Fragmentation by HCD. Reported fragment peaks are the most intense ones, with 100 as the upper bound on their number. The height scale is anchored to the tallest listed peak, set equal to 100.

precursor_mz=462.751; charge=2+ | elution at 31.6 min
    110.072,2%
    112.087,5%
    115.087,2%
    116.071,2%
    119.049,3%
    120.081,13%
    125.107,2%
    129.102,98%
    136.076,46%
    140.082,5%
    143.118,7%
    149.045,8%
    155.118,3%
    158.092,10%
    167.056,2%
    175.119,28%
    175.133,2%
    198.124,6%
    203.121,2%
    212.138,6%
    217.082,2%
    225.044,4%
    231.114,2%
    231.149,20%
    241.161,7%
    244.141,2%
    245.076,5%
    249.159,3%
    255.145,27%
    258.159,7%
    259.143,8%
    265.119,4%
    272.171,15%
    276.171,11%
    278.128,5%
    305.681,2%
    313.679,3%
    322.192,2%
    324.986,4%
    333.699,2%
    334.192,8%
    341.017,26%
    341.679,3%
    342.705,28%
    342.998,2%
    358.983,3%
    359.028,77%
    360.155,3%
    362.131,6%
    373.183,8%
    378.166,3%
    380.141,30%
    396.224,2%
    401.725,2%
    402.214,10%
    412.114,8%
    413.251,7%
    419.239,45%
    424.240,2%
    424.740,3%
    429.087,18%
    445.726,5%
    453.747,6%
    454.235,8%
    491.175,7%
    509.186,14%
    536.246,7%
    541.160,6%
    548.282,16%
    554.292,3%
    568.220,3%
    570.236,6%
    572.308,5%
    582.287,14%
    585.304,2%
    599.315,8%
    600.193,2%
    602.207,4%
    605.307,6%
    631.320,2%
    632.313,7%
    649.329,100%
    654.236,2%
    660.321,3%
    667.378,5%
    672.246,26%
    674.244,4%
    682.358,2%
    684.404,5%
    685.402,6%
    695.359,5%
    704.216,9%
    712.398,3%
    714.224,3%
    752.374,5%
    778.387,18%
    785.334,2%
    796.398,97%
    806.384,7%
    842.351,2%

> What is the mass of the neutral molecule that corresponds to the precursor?
By the relation M = (m/z − 1.00728) × 2, M is 923.487 Da.

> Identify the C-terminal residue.
It is arginine (R).

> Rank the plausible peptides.
KFTEFPR
P(correct): 0.99

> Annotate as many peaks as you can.
175.119,y(1)
272.171,y(2)
419.239,y(3)
548.282,y(4)
649.329,y(5)
796.398,y(6)
276.171,b(2)
158.092,y(1)-NH3
255.145,y(2)-NH3
402.214,y(3)-NH3
631.320,y(5)-H2O
778.387,y(6)-H2O
258.159,b(2)-H2O
259.143,b(2)-NH3
453.747,precursor-H2O^2
454.235,precursor-NH3^2
360.155,FTE-H2O internal
378.166,FTE internal
112.087,immonium R-NH3
120.081,immonium F